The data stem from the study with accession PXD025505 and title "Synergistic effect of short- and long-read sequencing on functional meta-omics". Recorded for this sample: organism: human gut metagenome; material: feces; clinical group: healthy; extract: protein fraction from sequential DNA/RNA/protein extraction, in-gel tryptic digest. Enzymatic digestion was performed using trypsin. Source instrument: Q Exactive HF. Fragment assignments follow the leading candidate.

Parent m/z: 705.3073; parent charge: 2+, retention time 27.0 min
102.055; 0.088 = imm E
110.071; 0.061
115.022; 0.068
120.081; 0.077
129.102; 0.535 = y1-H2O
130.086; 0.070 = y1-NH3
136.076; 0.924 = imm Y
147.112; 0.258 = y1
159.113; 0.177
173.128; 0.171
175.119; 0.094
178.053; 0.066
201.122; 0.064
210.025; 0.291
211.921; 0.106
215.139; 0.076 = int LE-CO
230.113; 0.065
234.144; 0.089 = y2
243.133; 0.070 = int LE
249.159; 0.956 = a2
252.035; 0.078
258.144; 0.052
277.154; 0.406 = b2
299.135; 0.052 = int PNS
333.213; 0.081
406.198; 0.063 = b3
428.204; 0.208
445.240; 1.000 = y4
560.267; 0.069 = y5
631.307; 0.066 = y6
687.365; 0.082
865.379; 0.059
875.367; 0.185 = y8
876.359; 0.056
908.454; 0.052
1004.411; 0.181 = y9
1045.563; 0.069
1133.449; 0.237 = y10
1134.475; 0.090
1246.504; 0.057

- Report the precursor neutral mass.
  Neutral mass: 1408.600 Da; formula: (m/z − 1.00728) × 2.

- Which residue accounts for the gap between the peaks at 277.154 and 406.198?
  The peaks are 129.044 apart, matching glutamate (E) with residue mass 129.043.

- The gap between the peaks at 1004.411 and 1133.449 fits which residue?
  Taking the difference yields 129.038, in agreement with glutamate (E), residue mass 129.043.

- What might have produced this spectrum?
  YLEEDEADPNSK [0.99]

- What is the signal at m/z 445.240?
  The peak at m/z 445.240 is the ion y4, which here means the last 4 residues (PNSK), charge 1+.